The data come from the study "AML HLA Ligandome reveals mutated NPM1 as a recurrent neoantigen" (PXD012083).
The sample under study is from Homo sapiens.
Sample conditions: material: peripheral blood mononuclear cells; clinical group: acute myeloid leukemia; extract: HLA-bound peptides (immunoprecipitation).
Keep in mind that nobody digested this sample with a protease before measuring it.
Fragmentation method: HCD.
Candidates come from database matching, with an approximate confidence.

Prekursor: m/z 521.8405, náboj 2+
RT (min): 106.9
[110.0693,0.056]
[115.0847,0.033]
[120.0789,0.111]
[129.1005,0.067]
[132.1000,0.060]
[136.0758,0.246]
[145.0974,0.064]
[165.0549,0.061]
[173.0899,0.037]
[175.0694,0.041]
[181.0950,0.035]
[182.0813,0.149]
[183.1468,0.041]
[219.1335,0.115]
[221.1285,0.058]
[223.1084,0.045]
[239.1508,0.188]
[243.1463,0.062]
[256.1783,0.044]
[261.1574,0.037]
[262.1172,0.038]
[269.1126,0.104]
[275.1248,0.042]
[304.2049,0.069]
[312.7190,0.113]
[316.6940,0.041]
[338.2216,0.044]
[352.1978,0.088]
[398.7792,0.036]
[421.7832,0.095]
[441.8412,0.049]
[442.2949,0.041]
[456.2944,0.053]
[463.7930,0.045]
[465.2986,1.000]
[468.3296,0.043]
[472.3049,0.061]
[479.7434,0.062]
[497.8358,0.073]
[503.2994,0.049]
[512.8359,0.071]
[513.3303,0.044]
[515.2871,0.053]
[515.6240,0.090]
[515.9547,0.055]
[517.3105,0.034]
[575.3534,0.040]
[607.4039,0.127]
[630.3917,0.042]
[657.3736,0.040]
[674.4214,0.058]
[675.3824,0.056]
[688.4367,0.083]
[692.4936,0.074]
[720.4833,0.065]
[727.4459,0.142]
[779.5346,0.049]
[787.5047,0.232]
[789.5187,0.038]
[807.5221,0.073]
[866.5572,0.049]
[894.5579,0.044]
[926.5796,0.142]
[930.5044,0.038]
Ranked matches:
1) VRVIRLSSL - 0.90
Modified residues: none
Intensity explained: 32%
Cleavages seen: 7 of 8
Residues the ladder does not order: L6-S7
Fragment matches: 132.10 is y1 | 219.13 is y2 | 239.15 is b2-NH3 | 256.18 is b2 | 304.20 is b5-NH3²⁺ | 312.72 is b5²⁺ | 338.22 is b3-NH3 | 456.29 is b8²⁺ | 463.79 is y8-NH3²⁺ | 468.33 is b4 | 472.30 is y8²⁺ | 512.84 is precursor-H2O²⁺ | 513.33 is precursor-NH3²⁺ | 575.35 is y5 | 607.40 is b5-NH3 | 688.44 is y6 | 720.48 is b6-NH3 | 787.50 is y7 | 807.52 is b7-NH3 | 894.56 is b8-NH3 | 926.58 is y8-NH3